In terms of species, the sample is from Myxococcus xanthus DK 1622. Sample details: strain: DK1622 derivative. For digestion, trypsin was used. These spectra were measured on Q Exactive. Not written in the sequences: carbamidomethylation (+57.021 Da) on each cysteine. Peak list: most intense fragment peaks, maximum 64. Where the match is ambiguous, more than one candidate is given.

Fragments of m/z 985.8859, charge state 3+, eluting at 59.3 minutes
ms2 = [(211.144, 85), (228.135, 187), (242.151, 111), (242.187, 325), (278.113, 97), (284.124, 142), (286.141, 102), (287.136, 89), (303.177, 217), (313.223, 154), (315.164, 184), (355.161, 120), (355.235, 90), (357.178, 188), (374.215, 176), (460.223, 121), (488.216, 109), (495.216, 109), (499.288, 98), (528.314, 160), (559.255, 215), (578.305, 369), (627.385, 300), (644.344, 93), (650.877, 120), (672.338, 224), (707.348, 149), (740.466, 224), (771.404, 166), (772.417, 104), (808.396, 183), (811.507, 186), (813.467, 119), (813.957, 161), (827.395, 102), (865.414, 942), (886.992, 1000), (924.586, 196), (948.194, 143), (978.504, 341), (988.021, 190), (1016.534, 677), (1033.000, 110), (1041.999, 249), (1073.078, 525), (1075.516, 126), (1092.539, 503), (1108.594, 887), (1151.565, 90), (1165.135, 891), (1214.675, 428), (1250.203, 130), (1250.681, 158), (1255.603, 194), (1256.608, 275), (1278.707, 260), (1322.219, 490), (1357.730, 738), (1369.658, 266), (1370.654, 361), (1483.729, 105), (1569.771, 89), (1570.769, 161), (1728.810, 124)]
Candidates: {"LKASGAVLALGSDFPVERPNVLAGLYAAR": "90%"}
Formula: C134H219N37O38; Matched intensity: 54%; Cleavages seen: 14 of 28; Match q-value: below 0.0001; Protein's organism: Myxococcus xanthus
Peak labels: 228.135 [int(GAV)], 242.151 [int(ALG)], 242.187 [b2], 287.136 [int(ASGA)], 313.223 [b3], 315.164 [int(SGAV)], 355.235 [int(AVLA)], 528.314 [b6], 627.385 [b7], 650.877 [y12^2+], 740.466 [b8], 811.507 [b9], 813.467 [y15^2+], 886.992 [y16^2+], 924.586 [b10], 948.194 [y28^3+], 988.021 [y18^2+], 1016.534 [y19^2+], 1073.078 [y20^2+], 1108.594 [y21^2+], 1165.135 [y22^2+], 1214.675 [y23^2+], 1250.203 [y24^2+], 1278.707 [y25^2+], 1322.219 [y26^2+], 1357.730 [y27^2+]
Apparently also in the isolation window: MADGLALVTPGEAGTSLNYNLGTEGFAGAR [z=3] - 303.177 [y3], 374.215 [y4], 488.216 [b5], 559.255 [b6], 578.305 [y6], 672.338 [b7], 707.348 [y7], 771.404 [b8], 808.396 [y8], 865.414 [y9], 978.504 [y10], 1092.539 [y11], 1255.603 [y12], 1369.658 [y13], 1569.771 [y15]